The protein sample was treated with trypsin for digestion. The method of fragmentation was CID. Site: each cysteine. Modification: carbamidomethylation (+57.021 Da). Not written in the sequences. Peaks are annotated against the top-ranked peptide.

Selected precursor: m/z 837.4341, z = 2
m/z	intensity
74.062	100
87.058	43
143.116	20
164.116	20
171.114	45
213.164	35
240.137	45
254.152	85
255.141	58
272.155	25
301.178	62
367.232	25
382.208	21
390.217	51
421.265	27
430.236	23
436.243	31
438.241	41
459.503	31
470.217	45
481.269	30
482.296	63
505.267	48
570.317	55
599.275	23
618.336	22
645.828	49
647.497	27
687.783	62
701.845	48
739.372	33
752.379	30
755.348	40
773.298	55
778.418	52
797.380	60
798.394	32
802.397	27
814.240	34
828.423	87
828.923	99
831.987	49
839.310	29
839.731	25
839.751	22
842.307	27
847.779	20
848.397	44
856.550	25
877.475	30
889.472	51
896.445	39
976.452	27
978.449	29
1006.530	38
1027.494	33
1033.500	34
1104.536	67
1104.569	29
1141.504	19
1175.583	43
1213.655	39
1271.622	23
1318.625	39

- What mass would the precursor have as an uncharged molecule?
  1672.854 Da = 2 × (m/z − 1.00728).

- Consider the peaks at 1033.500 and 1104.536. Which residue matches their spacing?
  Observed 71.036, residue mass 71.037, matched to alanine (A).

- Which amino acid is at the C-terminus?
  R = arginine.

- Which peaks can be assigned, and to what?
  505.267 [y5], 797.380 [y7 +EY], 896.445 [y8 +V], 1033.500 [y9 +H], 1104.536 [y10 +A], 1175.583 [y11 +A], 701.845 [y13^2 +IN], 752.379 [y14^2 +T], 171.114 [b2 +GI], 570.317 [b6], 778.418 [b8 +AH], 877.475 [b9 +V], 1006.530 [b10 +E], 1271.622 [y12-H2O], 254.152 [b3-H2O], 367.232 [b4-H2O], 481.269 [b5-H2O], 430.236 [b9-H2O^2], 143.116 [a2], 828.423 [precursor-H2O^2], 828.923 [precursor-NH3^2]

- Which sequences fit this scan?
    GITINAAHVEYSTAAR (99%)

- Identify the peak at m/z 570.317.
  The m/z 570.317 peak is b6, meaning the first 6 residues (GITINA), charge 1+.